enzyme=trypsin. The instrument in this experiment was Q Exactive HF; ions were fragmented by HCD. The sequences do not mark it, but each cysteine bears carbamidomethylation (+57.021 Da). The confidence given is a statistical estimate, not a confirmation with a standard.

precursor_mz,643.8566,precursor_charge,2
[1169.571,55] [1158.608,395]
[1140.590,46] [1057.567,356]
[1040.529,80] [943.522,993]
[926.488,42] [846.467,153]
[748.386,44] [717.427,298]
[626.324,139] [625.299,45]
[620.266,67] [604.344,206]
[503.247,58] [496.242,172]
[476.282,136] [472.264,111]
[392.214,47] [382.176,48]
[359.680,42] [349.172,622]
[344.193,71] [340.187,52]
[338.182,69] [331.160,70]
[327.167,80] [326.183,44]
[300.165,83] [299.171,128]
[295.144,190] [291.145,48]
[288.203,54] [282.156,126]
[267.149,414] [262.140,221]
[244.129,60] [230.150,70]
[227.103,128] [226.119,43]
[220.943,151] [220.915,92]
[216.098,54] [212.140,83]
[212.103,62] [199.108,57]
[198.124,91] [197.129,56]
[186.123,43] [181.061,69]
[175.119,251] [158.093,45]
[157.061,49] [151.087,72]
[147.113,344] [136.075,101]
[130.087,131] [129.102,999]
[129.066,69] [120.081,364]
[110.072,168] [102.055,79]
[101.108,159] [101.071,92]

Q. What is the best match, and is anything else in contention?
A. KTNPEIQSTLR
Confidence in the match: high
Next best: none in contention

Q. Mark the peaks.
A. y1 175.12; y2 288.20; y4 476.28; y5 604.34; y6 717.43; y7 846.47; y8 943.52; y8++ 472.26; y9 1057.57; y10 1158.61; b2 230.15; b3 344.19; y1-NH3 158.09; y8-NH3 926.49; y9-NH3 1040.53; b2-H2O 212.14; b3-H2O 326.18; b3-NH3 327.17; a1 101.11; int. PEI 340.19; imm(Q) 101.07; imm(E) 102.06

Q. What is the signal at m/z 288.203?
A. That peak, m/z 288.203, is y2: the last 2 residues (LR), charge 1+.

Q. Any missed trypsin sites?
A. 1 in total, after K1.

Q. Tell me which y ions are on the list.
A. y1, y2, y4, y5, y6, y7, y8, y9 and y10.

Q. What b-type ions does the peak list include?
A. b2 and b3.